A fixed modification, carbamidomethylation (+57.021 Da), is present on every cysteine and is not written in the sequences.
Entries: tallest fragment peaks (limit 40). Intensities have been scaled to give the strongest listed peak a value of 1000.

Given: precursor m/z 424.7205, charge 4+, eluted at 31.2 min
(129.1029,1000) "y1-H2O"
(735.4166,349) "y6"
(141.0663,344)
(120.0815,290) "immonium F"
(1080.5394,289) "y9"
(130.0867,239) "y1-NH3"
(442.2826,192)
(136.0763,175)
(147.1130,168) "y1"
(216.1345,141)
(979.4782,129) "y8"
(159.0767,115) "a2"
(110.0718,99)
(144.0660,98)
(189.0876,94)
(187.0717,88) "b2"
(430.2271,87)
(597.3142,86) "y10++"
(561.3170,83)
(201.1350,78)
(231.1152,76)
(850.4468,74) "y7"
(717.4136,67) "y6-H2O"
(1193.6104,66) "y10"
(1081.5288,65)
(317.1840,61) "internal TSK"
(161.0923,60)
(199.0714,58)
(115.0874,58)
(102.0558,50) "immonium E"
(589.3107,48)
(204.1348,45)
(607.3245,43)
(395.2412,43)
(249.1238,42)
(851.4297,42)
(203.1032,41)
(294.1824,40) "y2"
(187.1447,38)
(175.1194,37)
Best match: ADTSKLTEDERVGFK 99%
PTMs: none
Elemental formula: C72H118N20O27
Explained intensity: 60%
Cleavages seen: 8 of 14
Protein match: Chaperonin GroEL (groL, A0A0B7GQ81)
Position in protein: 428-442
Neutral mass: 1694.853 Da

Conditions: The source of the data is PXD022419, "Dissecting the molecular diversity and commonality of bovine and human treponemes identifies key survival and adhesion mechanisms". The proteins had been digested by trypsin. Analysis was carried out on Q Exactive.